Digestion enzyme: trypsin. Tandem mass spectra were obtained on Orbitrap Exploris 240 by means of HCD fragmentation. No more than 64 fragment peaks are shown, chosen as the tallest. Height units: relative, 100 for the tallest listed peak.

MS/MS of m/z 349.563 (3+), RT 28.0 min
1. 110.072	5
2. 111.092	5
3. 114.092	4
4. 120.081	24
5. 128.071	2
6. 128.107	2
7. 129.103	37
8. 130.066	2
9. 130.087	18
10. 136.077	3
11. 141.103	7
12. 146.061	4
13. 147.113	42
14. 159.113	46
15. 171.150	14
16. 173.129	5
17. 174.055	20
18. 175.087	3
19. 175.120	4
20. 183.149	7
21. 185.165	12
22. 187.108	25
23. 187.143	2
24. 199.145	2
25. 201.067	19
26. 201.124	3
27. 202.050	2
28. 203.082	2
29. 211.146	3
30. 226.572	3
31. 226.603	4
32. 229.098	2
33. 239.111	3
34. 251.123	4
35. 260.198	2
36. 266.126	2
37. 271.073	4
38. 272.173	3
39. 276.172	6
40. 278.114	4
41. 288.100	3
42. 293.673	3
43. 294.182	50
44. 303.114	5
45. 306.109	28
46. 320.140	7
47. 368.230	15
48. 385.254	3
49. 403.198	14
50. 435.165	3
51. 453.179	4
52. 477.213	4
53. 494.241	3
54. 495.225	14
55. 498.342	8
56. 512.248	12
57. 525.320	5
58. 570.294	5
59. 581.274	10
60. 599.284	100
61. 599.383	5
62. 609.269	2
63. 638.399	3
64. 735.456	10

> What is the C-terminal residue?
Lysine, i.e. K.

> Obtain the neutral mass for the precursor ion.
1045.667 Da; that is (m/z − 1.00728) times 3.

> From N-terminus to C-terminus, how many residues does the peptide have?
It contains 9 residues.

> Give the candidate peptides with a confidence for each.
1. VVIPLHQLK - 0.99

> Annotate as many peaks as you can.
y1	147.113
y2	260.198
y4	525.320
y5	638.399
y6	735.456
y6^2	368.230
b2	199.145
y1-H2O	129.103
y1-NH3	130.087
a2	171.150
imm. H	110.072

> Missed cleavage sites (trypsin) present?
It has none.

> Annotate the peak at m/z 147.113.
m/z: 147.113 | Ion: y1 | Description: the last residue (K), charge 1+